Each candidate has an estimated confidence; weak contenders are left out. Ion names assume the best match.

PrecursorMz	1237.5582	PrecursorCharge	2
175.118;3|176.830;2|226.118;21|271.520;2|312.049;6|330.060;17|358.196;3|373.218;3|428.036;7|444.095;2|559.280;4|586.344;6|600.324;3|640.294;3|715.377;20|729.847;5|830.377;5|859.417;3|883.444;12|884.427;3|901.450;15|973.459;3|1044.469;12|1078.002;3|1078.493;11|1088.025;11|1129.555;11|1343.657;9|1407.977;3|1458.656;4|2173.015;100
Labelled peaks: 175.118 -> y1+ +R; 373.218 -> y3+ +PT; 586.344 -> y5+ +GR; 715.377 -> y6+ +E; 901.450 -> y8+ +AD; 1129.555 -> y10+ +LD; 1343.657 -> y12+ +VD; 729.847 -> y13++ +D; 2173.015 -> y19+; 640.294 -> b6+; 1458.656 -> b13+; 883.444 -> y8-H2O+; 884.427 -> y8-NH3+; 1078.002 -> y19-H2O++; 1078.493 -> y19-NH3++; 226.118 -> int(PQ)
Likeliest peptide: DADPQINFDDVDLDADEGRPTR
Match confidence: 99%
Mods: none
Formula: C102H156N30O42
Calculated mass: 2473.0993 Da
Precursor mass error: +1.0 ppm
Intensity explained: 73%
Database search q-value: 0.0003

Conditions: Proteins were digested with trypsin.